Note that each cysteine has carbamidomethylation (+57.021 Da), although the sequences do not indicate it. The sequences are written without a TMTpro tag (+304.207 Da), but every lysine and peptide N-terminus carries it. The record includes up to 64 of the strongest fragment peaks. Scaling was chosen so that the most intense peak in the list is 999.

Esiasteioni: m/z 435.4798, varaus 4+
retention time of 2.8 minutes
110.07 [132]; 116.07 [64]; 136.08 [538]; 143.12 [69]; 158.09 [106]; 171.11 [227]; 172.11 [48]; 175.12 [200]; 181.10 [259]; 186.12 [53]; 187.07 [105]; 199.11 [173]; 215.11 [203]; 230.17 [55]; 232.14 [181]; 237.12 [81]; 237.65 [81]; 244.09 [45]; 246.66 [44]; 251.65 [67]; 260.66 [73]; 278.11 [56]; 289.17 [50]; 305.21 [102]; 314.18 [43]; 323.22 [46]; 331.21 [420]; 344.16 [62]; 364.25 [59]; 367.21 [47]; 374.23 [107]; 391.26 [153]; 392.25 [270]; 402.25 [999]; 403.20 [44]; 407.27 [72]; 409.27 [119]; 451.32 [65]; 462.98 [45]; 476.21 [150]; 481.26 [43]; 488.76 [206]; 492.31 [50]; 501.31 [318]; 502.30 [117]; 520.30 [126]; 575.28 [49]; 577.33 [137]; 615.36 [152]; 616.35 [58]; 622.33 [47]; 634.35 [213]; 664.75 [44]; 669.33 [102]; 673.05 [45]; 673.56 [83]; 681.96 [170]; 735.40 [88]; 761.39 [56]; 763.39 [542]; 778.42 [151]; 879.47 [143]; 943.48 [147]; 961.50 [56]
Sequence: SQGGEPTYNVAVGR
Chance of being right: 99%
PTMs: only the fixed ones
Matched intensity: 77%
Bond coverage: 13 of 13
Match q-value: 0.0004
Assigned peaks: 136.08 -> imm(Y), 143.12 -> internal-VA-28, 158.09 -> y1-17, 171.11 -> internal-VA, 175.12 -> y1, 181.10 -> internal-PT-18, 187.07 -> internal-GE, 199.11 -> internal-PT, 215.11 -> y2-17, 232.14 -> y2, 244.09 -> internal-GGE, 278.11 -> internal-YN, 305.21 -> cleaved tag, 314.18 -> y3-17, 331.21 -> y3, 364.25 -> a1, 392.25 -> b1, 402.25 -> y4, 476.21 -> internal-PTYN, 488.76 -> y9^2, 492.31 -> a2, 501.31 -> y5, 502.30 -> b2-18, 520.30 -> b2, 575.28 -> internal-PTYNV, 577.33 -> b3, 615.36 -> y6, 616.35 -> b4-18, 634.35 -> b4, 735.40 -> a5, 761.39 -> y7-17, 763.39 -> b5, 778.42 -> y7, 879.47 -> y8, 943.48 -> b7-18, 961.50 -> b7

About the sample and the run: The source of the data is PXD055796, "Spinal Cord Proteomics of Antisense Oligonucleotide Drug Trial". The sample is from Homo sapiens. Sample conditions: run type: fraction series; material: spinal cord tissue; extract: high-pH reversed-phase peptide fraction; fraction: 56. The proteins underwent trypsin digestion. Acquisition: HCD on Orbitrap Astral.